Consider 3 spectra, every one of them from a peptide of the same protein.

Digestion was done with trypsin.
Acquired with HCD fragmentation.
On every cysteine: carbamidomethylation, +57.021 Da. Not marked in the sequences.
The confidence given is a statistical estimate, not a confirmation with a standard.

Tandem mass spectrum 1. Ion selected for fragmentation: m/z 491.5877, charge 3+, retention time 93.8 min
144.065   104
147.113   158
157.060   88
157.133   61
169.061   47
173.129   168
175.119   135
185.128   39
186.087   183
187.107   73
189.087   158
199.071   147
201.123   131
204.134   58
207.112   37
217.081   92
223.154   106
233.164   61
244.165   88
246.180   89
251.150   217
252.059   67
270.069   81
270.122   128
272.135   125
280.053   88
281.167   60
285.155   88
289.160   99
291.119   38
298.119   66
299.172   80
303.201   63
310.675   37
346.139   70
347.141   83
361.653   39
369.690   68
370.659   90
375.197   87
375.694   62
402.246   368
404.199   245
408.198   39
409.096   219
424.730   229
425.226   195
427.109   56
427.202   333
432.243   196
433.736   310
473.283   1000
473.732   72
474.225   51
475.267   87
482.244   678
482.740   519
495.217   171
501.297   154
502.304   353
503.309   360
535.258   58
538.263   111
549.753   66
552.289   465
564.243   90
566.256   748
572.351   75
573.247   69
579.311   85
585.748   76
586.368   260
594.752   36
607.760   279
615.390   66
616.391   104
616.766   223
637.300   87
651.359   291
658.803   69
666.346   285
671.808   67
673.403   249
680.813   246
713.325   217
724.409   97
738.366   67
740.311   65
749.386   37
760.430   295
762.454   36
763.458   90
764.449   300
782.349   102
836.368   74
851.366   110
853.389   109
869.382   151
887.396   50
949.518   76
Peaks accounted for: 175.119 y1 +R; 289.160 y2 +N; 402.246 y3 +L; 473.283 y4 +A; 586.368 y5 +L; 673.403 y6 +S; 760.430 y7 +S; 251.150 b2 +HL; 495.217 b4 +DE; 566.256 b5 +A; 713.325 b6 +F; 887.396 b8 +SS; 272.135 y2-NH3; 782.349 b7-H2O; 869.382 b8-H2O; 223.154 a2; 538.263 a5; 299.172 internal-ALN
Assignment: HLDEAFSSLALNR
Estimated confidence: near certain

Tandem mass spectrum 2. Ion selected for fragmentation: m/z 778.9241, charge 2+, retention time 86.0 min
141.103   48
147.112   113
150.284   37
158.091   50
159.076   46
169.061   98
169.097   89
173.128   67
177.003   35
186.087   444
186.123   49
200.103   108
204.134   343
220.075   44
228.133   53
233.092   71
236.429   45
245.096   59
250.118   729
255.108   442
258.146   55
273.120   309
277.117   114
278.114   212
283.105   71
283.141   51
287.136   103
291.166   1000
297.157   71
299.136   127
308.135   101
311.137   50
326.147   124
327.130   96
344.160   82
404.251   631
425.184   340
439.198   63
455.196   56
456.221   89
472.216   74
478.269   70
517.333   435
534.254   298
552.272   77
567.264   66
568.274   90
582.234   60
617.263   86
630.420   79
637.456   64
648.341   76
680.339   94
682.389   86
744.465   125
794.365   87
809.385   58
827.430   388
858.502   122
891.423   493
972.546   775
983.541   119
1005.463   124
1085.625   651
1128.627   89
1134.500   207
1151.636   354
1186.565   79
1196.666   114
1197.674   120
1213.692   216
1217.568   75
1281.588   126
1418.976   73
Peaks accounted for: 147.112 y1 +K; 204.134 y2 +G; 291.166 y3 +S; 404.251 y4 +L; 517.333 y5 +L; 630.420 y6 +L; 744.465 y7 +N; 858.502 y8 +N; 972.546 y9 +N; 1085.625 y10 +L; 1213.692 y11 +Q; 186.087 b2 +AN; 273.120 b3 +S; 344.160 b4 +A; 472.216 b5 +Q; 186.123 y2-H2O; 478.269 y9-NH3++; 1196.666 y11-NH3; 169.061 b2-NH3; 255.108 b3-H2O; 326.147 b4-H2O; 327.130 b4-NH3; 455.196 b5-NH3; 568.274 b6-NH3; 158.091 a2; 159.076 internal-SA; 200.103 internal-AQ; 228.133 internal-LN; 258.146 internal-LSG; 287.136 internal-SAQ; 456.221 internal-LNNN; 1197.674 y11-NH3 isotope
Assignment: ANSAQLNNNLLLSGK
Estimated confidence: near certain
Probable co-eluting peptide: NYFENPM[Oxidation]IGSDQK/2 at m/z 779.85, with 278.114 b2; 425.184 b3; 534.254 y5; 891.423 y8; 1005.463 y9

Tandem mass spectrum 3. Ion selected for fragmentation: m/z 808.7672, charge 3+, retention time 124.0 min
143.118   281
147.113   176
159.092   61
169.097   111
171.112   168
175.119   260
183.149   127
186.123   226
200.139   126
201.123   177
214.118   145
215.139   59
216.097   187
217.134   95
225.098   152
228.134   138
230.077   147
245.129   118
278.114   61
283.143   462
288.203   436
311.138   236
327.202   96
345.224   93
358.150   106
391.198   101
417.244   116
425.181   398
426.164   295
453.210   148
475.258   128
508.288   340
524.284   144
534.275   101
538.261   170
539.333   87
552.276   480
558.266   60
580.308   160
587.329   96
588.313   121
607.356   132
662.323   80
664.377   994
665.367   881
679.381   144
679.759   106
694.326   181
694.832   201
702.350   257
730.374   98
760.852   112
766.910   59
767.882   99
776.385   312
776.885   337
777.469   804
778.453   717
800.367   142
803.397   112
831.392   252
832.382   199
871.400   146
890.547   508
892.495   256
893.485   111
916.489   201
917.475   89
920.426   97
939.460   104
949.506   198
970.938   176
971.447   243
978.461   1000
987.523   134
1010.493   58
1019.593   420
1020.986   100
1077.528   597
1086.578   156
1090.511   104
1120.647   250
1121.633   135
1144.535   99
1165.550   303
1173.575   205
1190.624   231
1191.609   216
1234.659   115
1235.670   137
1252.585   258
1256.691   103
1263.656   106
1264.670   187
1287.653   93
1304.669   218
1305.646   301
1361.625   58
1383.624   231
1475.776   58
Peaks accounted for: 175.119 y1 +R; 345.224 y3 +AV; 508.288 y4 +Y; 607.356 y5 +V; 664.377 y6 +G; 777.469 y7 +L; 890.547 y8 +I; 1019.593 y9 +E; 1120.647 y10 +T; 1234.659 y11 +N; 1475.776 y14 +PGS; 766.910 y15++ +G; 225.098 b2 +HS; 453.210 b4 +LD; 552.276 b5 +V; 665.367 b6 +I; 778.453 b7 +L; 892.495 b8 +N; 949.506 b9 +G; 475.258 b9++; 1190.624 b12 +PGS; 1304.669 b13 +N; 767.882 b15++ +TE; 534.275 b5-H2O; 1086.578 b11-NH3; 1173.575 b12-NH3; 1287.653 b13-NH3; 694.832 b14-NH3++; 524.284 a5; 391.198 internal-GVYA; 1235.670 y11 isotope
Assignment: HSLDVILNGPGSNTEILGVYAVR
Estimated confidence: near certain
Probable co-eluting peptide: FYNLVFENQGDLR/2 at m/z 807.90, with 288.203 y2; 311.138 b2; 425.181 b3; 588.313 y5; 702.350 y6; 831.392 y7; 978.461 y8; 1077.528 y9

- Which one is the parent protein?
  Fe-S cluster assembly protein SufD (B9G79_17375, A0A1Z3NCN2, Bdellovibrio bacteriovorus).

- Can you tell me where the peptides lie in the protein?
  HSLDVILNGPGSNTEILGVYAVR (249-271), ANSAQLNNNLLLSGK (320-334), HLDEAFSSLALNR (407-419).

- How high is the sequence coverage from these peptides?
  The covered part amounts to 51 of 419 residues (12%).